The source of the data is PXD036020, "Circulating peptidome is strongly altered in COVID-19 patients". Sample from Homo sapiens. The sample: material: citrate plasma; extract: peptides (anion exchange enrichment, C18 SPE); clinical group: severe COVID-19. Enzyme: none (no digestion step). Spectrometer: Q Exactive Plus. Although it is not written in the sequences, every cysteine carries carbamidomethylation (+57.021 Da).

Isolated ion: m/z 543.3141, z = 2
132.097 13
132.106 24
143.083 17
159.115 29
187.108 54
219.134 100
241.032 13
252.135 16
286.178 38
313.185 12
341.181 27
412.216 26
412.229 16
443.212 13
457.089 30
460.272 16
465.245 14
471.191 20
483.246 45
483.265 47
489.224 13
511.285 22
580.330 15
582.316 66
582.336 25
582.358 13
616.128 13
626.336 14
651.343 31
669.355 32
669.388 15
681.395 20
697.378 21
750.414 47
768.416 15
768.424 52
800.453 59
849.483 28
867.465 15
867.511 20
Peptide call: SVVPTAAAAVSL, high
PTMs: none
Elemental formula: C48H84N12O16
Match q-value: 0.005
Order not fixed by the main ion series: S1-V2, P4-A7
Annotated peaks: y1 (132.11), internal AA (143.08), a2 (159.12), b2 (187.11), y2 (219.13), b3 (286.18), internal AAAV (313.19), internal PTAA (341.18), internal PTAAA (412.22), y5 (460.27), b7 (626.34), a8 (669.39), b8 (697.38), b9-18 (750.41), b9 (768.42), y9 (800.45), b10-18 (849.48), b10 (867.51)